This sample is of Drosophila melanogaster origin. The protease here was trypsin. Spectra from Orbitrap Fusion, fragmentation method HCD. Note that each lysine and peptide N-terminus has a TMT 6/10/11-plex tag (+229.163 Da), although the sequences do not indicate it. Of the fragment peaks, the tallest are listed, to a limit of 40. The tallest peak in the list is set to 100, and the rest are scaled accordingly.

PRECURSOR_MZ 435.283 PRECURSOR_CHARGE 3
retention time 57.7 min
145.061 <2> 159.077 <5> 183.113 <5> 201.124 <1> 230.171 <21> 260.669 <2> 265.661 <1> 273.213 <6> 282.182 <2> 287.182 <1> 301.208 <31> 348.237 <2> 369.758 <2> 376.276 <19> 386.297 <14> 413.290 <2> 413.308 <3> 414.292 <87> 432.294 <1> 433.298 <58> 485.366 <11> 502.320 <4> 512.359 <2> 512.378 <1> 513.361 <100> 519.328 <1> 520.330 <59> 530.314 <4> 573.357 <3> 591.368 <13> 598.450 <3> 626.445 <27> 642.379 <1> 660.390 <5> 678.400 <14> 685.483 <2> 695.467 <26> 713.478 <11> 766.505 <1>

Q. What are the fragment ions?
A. 376.276 -> y(1) +K, 433.298 -> y(2) +G, 520.330 -> y(3) +S, 260.669 -> y(3)++, 591.368 -> y(4) +A, 678.400 -> y(5) +S, 502.320 -> y(8)++ +IVL, 301.208 -> b(1) +A, 414.292 -> b(2) +I, 513.361 -> b(3) +V, 626.445 -> b(4) +L, 713.478 -> b(5) +S, 573.357 -> y(4)-H2O, 287.182 -> y(4)-H2O++, 660.390 -> y(5)-H2O, 695.467 -> b(5)-H2O, 766.505 -> b(6)-H2O, 273.213 -> a(1), 386.297 -> a(2), 485.366 -> a(3), 598.450 -> a(4), 685.483 -> a(5), 145.061 -> SG internal, 159.077 -> SA internal, 183.113 -> LS-H2O internal, 201.124 -> LS internal, 230.171 -> intact tag

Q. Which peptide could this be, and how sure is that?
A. {"AIVLSASGK": "99%"}

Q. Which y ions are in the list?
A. y1, y2, y3, y4, y5 and y8.

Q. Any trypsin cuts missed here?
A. Zero missed sites.

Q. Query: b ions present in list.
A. b1, b2, b3, b4 and b5.